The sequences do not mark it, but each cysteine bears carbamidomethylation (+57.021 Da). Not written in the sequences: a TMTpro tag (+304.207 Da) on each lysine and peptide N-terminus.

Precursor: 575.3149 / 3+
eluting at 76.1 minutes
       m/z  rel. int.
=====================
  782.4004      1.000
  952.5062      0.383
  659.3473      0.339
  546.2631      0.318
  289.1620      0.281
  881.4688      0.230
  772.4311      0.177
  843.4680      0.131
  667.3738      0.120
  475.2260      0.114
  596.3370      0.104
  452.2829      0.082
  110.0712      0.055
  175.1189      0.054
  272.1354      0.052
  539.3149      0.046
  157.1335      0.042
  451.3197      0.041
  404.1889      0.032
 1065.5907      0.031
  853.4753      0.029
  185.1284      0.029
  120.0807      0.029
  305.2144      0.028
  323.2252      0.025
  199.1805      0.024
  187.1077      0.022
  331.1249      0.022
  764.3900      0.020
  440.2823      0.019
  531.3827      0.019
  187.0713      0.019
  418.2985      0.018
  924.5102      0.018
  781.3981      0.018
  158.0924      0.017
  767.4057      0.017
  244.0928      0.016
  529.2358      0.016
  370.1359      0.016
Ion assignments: y1 +R 175.1189; y2 +N 289.1620; y3 +D 404.1889; y4 +A 475.2260; y5 +A 546.2631; y6 +L 659.3473; y7 +I 772.4311; y8 +A 843.4680; b1 +F 452.2829; b2 +S 539.3149; b3 +G 596.3370; b4 +A 667.3738; b5 +D 782.4004; b6 +V 881.4688; b7 +A 952.5062; b8 +I 1065.5907; y1-NH3 158.0924; y2-NH3 272.1354; y5-NH3 529.2358; b5-H2O 764.3900; a6 853.4753; a7 924.5102; internal-AI-CO 157.1335; internal-AI 185.1284; internal-AD 187.0713; internal-GAD 244.0928; internal-SGAD 331.1249; imm. F 120.0807; whole tag 305.2144
Sequence: FSGADVAILAADNR
ID confidence: 99%
Precursor mass error: +0.2 ppm | Explained intensity: 93% | Backbone bonds with an ion: 13 of 13 | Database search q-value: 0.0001 | Observed mass: 1722.923 Da

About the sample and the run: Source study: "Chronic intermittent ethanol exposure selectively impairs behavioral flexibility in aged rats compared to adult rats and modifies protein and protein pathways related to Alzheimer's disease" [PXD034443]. This one is from Rattus norvegicus. Sample conditions: material: hippocampus; time: aged (70 weeks old at start); tmt mix: ethanol gavage and water gavage rats; fraction: 3. The digest was prepared with trypsin. The instrument was Q Exactive HF.